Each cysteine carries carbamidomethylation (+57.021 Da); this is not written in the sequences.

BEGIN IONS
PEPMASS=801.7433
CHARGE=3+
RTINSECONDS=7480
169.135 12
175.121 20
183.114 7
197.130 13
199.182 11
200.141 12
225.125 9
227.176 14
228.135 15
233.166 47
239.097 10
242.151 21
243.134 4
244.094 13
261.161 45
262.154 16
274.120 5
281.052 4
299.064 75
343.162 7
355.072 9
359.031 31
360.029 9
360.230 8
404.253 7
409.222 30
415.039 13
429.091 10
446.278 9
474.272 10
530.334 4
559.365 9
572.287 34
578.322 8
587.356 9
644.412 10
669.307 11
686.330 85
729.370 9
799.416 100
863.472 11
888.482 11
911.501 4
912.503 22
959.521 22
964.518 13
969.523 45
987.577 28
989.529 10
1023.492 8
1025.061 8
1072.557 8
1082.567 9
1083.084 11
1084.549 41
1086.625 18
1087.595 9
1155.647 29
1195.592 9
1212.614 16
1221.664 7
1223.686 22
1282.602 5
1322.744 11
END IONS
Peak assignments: {"y1": 175.12, "y2": 262.15, "y3": 409.22, "y4": 572.29, "y5": 686.33, "y6": 799.42, "y7": 912.50, "y8": 969.52, "y9": 1084.55, "y10": 1212.61, "b2": 261.16, "b3": 360.23, "b5": 474.27, "b6": 587.36, "y5-17": 669.31, "y10-17": 1195.59, "b10-18": 1072.56, "a2": 233.17, "a5": 446.28, "a6": 559.37, "internal-LL-28": 199.18, "internal-LN-28": 200.14, "internal-LL": 227.18, "internal-LN": 228.14, "internal-QD": 244.09, "internal-SW": 274.12}
ID: IFVGGLSWETTQDGLLNYFSR
Reliability: 99%
Calculated monoisotopic mass: 2402.1907 Da
Bond coverage: 14 of 20
Order not shown by the fragments: I1-F2, S7-T11

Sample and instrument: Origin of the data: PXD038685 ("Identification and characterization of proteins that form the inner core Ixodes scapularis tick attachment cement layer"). Species listed for the study: Ixodes scapularis and Oryctolagus cuniculus. The peptides come from proteins digested with trypsin. The experiment used Q Exactive HF as its mass spectrometer.